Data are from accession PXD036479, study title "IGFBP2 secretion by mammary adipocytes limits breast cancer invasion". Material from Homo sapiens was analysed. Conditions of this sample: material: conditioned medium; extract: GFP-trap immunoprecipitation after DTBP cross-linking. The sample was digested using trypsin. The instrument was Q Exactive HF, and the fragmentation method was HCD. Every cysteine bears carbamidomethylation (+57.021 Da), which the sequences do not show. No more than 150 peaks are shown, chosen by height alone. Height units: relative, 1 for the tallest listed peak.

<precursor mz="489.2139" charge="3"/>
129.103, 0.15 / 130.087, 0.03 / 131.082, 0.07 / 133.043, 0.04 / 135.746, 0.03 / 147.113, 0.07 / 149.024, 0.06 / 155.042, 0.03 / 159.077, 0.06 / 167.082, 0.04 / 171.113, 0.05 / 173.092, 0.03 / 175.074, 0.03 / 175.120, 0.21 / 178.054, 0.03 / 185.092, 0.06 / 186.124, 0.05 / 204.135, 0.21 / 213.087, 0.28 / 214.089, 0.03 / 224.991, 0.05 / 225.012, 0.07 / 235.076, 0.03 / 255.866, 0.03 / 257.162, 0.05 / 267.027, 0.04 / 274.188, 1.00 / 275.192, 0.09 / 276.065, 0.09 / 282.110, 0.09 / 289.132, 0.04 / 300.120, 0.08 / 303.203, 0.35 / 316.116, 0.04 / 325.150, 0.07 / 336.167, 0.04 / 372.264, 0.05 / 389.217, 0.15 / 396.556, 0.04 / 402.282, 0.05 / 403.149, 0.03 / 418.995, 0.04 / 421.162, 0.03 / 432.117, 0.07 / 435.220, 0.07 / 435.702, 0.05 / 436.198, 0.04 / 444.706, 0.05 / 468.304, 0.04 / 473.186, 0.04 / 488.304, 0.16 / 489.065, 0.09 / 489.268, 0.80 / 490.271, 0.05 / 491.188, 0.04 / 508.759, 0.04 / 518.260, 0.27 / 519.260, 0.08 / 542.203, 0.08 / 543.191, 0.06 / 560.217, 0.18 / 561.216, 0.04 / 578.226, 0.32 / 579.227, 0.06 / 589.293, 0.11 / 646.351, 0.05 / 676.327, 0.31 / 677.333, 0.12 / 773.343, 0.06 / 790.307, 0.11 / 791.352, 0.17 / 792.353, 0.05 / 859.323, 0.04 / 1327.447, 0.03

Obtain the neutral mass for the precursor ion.
1464.620 Da, i.e. (m/z − 1.00728) × 3.

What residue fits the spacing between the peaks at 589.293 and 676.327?
Spacing 87.034 -> serine (S), residue mass 87.032.

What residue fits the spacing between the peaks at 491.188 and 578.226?
The observed gap, 87.038, agrees with the residue mass of serine (S), 87.032.

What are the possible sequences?
- KCDSSPDSAEDVR	0.99

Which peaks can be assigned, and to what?
int. SA-CO 131.082, immonium C(cam) 133.043, int. SA 159.077, int. SP-H2O 167.082, y1 175.120, int. SP 185.092, int. PD 213.087, int. PD iso1 214.089, y2-NH3 257.162, y2 274.188, y2 iso1 275.192, int. CD 276.065, int. SPD-H2O 282.110, b2 289.132, int. SPD 300.120, int. AED 316.116, y3 389.217, int. DSAE 403.149, y8-H2O 2+ 435.702, y8-NH3 2+ 436.198, y8 2+ 444.706, b4-H2O 473.186, b4 491.188, y4 518.260, y4 iso1 519.260, b5-H2O 560.217, b5-H2O iso1 561.216, b5 578.226, b5 iso1 579.227, y5 589.293, y6 676.327, y6 iso1 677.333, y7-H2O 773.343, b7 790.307, y7 791.352, y7 iso1 792.353, b8-H2O 859.323

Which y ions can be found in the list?
y1, y2, y3, y4, y5, y6, y7 and y8.

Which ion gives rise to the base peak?
m/z 274.188 = y2; the last 2 residues (VR), charge 1+.

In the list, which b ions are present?
b2, b4, b5 and b7.

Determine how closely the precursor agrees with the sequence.
The calculated m/z equals 489.2123; accordingly, the error equals +3.3 ppm.